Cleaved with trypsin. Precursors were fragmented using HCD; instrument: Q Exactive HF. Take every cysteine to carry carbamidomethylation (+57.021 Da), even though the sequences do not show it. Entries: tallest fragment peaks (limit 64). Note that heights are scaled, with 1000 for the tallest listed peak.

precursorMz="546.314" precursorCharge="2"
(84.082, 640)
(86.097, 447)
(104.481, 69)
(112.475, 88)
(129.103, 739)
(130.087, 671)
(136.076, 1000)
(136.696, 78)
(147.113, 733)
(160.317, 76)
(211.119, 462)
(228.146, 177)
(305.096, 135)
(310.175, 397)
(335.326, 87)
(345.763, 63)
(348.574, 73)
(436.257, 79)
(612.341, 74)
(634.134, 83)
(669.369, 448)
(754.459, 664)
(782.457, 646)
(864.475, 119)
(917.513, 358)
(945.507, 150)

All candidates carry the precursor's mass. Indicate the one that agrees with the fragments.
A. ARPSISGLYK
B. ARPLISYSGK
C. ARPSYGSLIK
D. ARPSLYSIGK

Choose A, ARPSISGLYK. Matched b and y ions by option: 8 for A, 4 for B, 4 for C and 4 for D.

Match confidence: 99%
Fragment assignments: 84.082 (imm. K-NH3), 86.097 (imm. L/I), 129.103 (y_1-H2O+), 130.087 (y_1-NH3+), 136.076 (imm. Y), 147.113 (y_1+), 211.119 (b_2-NH3+), 228.146 (b_2+), 310.175 (y_2+), 612.341 (b_6+), 669.369 (b_7+), 754.459 (a_8+), 782.457 (b_8+), 864.475 (y_8+), 945.507 (b_9+)